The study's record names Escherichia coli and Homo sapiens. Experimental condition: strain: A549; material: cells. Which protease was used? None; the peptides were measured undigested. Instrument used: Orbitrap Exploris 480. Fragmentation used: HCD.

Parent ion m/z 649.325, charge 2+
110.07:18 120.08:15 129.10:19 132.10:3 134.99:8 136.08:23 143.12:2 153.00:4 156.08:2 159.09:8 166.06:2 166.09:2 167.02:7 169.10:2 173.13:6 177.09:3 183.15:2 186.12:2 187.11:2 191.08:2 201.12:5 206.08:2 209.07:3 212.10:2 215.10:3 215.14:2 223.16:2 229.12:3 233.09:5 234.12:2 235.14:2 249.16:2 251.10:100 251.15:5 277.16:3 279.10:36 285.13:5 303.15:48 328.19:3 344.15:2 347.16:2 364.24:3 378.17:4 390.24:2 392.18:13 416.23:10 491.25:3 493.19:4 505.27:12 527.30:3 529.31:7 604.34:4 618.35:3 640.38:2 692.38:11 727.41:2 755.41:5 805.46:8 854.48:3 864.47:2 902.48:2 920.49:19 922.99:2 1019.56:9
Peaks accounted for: 166.09 y_1+ +F, 303.15 y_2+ +H, 416.23 y_3+ +I, 529.31 y_4+ +L, 692.38 y_5+ +Y, 805.46 y_6+ +L, 920.49 y_7+ +D, 1019.56 y_8+ +V, 279.10 b_2+ +DY, 378.17 b_3+ +V, 493.19 b_4+ +D, 285.13 y_2-H2O+, 902.48 y_7-H2O+, 251.10 a_2+, 187.11 int(VD-CO), 201.12 int(DL-CO), 215.10 int(VD), 223.16 int(IH-CO), 229.12 int(DL), 249.16 int(LY-CO), 251.15 int(IH), 277.16 int(LY), 328.19 int(VDL), 364.24 int(LIH), 390.24 int(LYL), 392.18 int(DLY), 491.25 int(YVDL), 505.27 int(DLYL), 527.30 int(YLIH), 110.07 imm H, 120.08 imm F, 136.08 imm Y
Suggested sequence: DYVDLYLIHF
Certainty: possible
Other possibilities: DYVDLYLLHF (possible)